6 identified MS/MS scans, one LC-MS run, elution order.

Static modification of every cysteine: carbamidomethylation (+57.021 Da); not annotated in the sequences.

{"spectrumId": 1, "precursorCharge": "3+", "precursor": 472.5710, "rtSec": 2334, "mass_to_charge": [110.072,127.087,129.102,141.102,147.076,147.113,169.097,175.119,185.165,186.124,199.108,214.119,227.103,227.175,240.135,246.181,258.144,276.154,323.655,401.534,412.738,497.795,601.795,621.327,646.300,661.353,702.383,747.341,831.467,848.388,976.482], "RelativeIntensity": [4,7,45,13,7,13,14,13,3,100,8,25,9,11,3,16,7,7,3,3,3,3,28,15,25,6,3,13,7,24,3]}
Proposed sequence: NVPEKTTPMNER
How sure: 99%
PTMs: none; Precursor neutral mass: 1414.691 Da
Fragment matches: 175.119 is y1, 646.300 is y5, 323.655 is y5²⁺, 747.341 is y6, 848.388 is y7, 976.482 is y8, 601.795 is y10²⁺, 401.534 is y10³⁺, 214.119 is b2, 186.124 is a2, 199.108 is int(TP), 227.103 is int(PE), 240.135 is int(EK-H2O), 258.144 is int(EK)

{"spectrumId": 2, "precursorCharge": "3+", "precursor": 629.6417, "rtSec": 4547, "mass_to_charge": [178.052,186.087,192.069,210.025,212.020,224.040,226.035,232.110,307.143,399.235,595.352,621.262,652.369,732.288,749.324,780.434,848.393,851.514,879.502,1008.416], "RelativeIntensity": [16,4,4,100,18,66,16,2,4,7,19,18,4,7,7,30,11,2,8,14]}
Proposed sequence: RLEPVGQVCVQGQECK
How sure: 90%
PTMs: only the fixed ones; Precursor neutral mass: 1885.903 Da
Fragment matches: 307.143 is y2, 621.262 is y5, 749.324 is y6, 848.393 is y7, 1008.416 is y8, 399.235 is b3, 595.352 is b5, 652.369 is b6, 780.434 is b7, 879.502 is b8, 732.288 is y6-NH3, 851.514 is a8

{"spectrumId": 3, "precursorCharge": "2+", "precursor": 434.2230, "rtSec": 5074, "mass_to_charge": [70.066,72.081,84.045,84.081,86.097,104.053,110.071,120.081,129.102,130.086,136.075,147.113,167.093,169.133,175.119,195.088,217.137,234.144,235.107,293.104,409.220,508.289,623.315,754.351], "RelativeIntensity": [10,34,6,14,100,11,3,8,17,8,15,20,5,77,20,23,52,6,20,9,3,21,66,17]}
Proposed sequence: LMDVYAR
How sure: 99%
PTMs: none; Precursor neutral mass: 866.431 Da
Fragment matches: 175.119 is y1, 409.220 is y3, 508.289 is y4, 623.315 is y5, 754.351 is y6, 217.137 is a2, 235.107 is int(YA), 72.081 is imm V, 86.097 is imm L/I, 104.053 is imm M, 136.075 is imm Y

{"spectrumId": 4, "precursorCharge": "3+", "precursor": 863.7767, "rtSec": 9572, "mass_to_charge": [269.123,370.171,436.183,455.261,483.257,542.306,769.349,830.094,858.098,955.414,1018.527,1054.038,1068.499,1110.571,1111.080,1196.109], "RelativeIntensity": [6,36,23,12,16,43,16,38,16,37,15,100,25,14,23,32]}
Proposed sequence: TPGNIAAIRPMKDGVIADFSVCEK
How sure: 90%
PTMs: only the fixed ones; Precursor neutral mass: 2588.308 Da
Fragment matches: 436.183 is y3, 769.349 is y6, 955.414 is y8, 1068.499 is y9, 1018.527 is y18²⁺, 1054.038 is y19²⁺, 1110.571 is y20²⁺, 1196.109 is y22²⁺, 830.094 is y23³⁺, 370.171 is b4, 483.257 is b5, 455.261 is a5, 858.098 is precursor-NH3³⁺, 269.123 is int(PGN), 1111.080 is y20²⁺ isotope

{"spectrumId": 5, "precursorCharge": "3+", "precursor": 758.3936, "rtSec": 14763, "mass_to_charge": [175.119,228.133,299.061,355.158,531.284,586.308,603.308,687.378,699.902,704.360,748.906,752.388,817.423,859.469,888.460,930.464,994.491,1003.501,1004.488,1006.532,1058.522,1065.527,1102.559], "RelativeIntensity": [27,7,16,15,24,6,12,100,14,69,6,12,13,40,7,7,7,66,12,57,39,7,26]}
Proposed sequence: ERVAFTPEQLVDALQQLCR
How sure: 90%
PTMs: only the fixed ones; Precursor neutral mass: 2272.159 Da
Fragment matches: 175.119 is y1, 817.423 is y6, 888.460 is y7, 1003.501 is y8, 1102.559 is y9, 704.360 is b6, 930.464 is b8, 1058.522 is b9, 586.308 is b10²⁺, 752.388 is precursor-H2O³⁺, 355.158 is int(PEQ)

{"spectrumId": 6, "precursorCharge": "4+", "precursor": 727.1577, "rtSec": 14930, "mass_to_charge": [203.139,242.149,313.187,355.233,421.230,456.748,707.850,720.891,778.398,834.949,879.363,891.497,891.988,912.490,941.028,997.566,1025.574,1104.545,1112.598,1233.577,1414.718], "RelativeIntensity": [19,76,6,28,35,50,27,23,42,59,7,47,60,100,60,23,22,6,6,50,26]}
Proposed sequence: ALRDTGINAIVLLDSQIDHTTGLLSLR
How sure: 90%
PTMs: none; Precursor neutral mass: 2904.602 Da
Fragment matches: 997.566 is y9, 1112.598 is y10, 720.891 is y13²⁺, 778.398 is y14²⁺, 834.949 is y15²⁺, 891.497 is y16²⁺, 941.028 is y17²⁺, 421.230 is b8²⁺, 912.490 is b9, 456.748 is b9²⁺, 1025.574 is b10, 242.149 is int(QI)

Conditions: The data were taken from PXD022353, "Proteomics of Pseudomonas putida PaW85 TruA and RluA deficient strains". The analysed material came from Pseudomonas putida KT2440. Recorded for this sample: strain: PaW85 (KT2440 isogenic); material: whole cells; genotype: truA deletion; medium: M9 glucose + casamino acids; time: mid-log phase. The protease used was trypsin. Instrument: LTQ Orbitrap XL.